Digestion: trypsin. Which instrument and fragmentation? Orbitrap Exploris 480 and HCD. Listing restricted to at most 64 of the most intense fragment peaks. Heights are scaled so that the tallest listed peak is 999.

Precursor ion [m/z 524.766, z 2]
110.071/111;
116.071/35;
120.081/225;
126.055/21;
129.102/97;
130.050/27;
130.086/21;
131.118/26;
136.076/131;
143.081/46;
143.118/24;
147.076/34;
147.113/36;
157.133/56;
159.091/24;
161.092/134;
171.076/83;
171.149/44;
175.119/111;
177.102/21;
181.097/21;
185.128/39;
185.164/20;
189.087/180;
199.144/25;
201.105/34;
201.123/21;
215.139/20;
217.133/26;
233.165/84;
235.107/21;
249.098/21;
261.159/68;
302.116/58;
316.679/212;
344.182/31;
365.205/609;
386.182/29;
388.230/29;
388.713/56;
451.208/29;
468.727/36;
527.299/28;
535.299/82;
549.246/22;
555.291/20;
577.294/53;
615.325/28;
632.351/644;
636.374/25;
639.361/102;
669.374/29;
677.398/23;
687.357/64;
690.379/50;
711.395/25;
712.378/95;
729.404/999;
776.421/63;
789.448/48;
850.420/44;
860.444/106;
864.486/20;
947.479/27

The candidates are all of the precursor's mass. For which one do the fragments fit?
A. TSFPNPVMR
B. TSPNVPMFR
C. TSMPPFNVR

C: TSMPPFNVR. Looking at matched b and y ions, we get 4 for A, 4 for B and 10 for C.

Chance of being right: 99%
Labelled peaks: 175.119 [y1], 388.230 [y3], 535.299 [y4], 632.351 [y5], 316.679 [y5²⁺], 729.404 [y6], 365.205 [y6²⁺], 860.444 [y7], 947.479 [y8], 189.087 [b2], 615.325 [y5-NH3], 712.378 [y6-NH3], 171.076 [b2-H2O], 302.116 [b3-H2O], 161.092 [a2], 555.291 [internal PPFNV], 120.081 [Imm-F]